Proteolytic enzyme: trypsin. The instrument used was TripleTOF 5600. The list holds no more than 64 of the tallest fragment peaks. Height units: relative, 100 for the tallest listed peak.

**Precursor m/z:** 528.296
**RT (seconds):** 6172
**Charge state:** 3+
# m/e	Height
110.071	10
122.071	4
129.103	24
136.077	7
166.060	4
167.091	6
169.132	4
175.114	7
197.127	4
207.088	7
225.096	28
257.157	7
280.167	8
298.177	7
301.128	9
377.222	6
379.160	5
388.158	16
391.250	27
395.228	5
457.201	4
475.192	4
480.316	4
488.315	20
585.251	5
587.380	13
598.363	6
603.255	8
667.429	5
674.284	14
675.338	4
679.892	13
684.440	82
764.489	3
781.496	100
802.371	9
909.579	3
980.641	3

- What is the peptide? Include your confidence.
  SHYSQAKPPVTIVR, confident, 99%

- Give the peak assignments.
  imm. H 110.071, imm. Y 136.077, internal PV-CO 169.132, internal PV 197.127, b2-H2O 207.088, b2 225.096, y2-NH3 257.157, internal PVT-H2O 280.167, internal PVT 298.177, internal HY 301.128, internal YSQ 379.160, b3 388.158, y7 2+ 391.250, internal PPVT 395.228, b4 475.192, y4 488.315, b5-H2O 585.251, y5 587.380, y11 2+ 598.363, b5 603.255, b6 674.284, y12 2+ 679.892, y6 684.440, y7 781.496, b7 802.371, y8 909.579, y9 980.641

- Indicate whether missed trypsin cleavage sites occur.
  It has none.